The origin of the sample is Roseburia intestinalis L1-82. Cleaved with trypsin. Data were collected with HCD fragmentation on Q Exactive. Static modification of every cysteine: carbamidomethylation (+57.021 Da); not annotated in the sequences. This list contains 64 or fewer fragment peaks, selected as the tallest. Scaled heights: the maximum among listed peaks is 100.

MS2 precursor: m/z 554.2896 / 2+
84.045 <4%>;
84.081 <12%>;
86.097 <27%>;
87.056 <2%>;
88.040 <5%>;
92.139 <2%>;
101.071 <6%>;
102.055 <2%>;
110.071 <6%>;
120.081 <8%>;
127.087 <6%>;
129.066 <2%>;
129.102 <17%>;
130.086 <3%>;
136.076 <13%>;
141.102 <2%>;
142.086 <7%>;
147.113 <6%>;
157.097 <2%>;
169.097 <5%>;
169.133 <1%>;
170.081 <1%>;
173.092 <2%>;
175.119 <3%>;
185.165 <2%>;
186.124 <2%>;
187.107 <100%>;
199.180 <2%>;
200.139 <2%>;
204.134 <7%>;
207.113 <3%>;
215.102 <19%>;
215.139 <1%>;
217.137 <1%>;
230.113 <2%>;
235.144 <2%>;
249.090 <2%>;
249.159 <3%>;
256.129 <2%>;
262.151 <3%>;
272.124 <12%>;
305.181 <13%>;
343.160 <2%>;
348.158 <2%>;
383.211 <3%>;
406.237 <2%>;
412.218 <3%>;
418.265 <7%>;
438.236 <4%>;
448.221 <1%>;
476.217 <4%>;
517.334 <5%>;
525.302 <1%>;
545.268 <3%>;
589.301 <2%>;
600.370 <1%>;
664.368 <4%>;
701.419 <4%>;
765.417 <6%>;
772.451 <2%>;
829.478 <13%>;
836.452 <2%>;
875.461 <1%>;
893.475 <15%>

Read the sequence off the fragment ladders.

With m/z 554.2896 and charge 2+, the precursor has a neutral mass of 1106.565 Da.

y series, read from the C-terminus, starting from water plus a proton (19.018):
y1 147.113: +128.095 = K
y2 204.134: +57.021 = G
y3 305.181: +101.047 = T
y4 418.265: +113.084 = L/I
y5 517.334: +99.069 = V
y6 664.368: +147.034 = M(+15.99)
y7 765.417: +101.049 = T
y8 836.452: +71.035 = A
y9 893.475: +57.023 = G
Gap between the last y ion and the whole peptide (MH+): 214.10 = perhaps D + V (order unknown)

Beginning at a proton (1.007), read the b ions from the N-terminus:
b2 215.102: +214.095 = perhaps D + V (order unknown)
b3 272.124: +57.022 = G
b4 343.160: +71.036 = A

Result: [gap 214.095]GATM(+15.99)VLTGK, incomplete where a mass is shown. I and L are not distinguished.

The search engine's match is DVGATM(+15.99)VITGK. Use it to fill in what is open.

DV weighs 214.095, for the gap of 214.095.
Whole peptide: calculated 1106.564 Da, measured 1106.565.

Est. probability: 0.99
Labelled peaks: 187.107 (a2) | 86.097 (imm(L/I)) | 215.102 (b2) | 129.102 (y1-18) | 893.475 (y9) | 305.181 (y3) | 829.478 (y9-64) | 84.081 (imm(K-17)) | 272.124 (b3) | 204.134 (y2) | 418.265 (y4) | 147.113 (y1) | 765.417 (y7) | 101.071 (internal-GA-28) | 88.040 (a1) | 517.334 (y5) | 701.419 (y7-64) | 438.236 (y9-18^2+) | 664.368 (y6) | 130.086 (y1-17) | 383.211 (y7^2+) | 129.066 (internal-GA) | 348.158 (internal-TM(+15.99)V) | 249.090 (internal-TM(+15.99)) | 186.124 (y2-18) | 173.092 (internal-AT) | 836.452 (y8) | 230.113 (internal-GAT) | 343.160 (b4) | 157.097 (internal-VG) | 772.451 (y8-64) | 600.370 (y6-64) | 875.461 (y9-18) | 215.139 (internal-IT)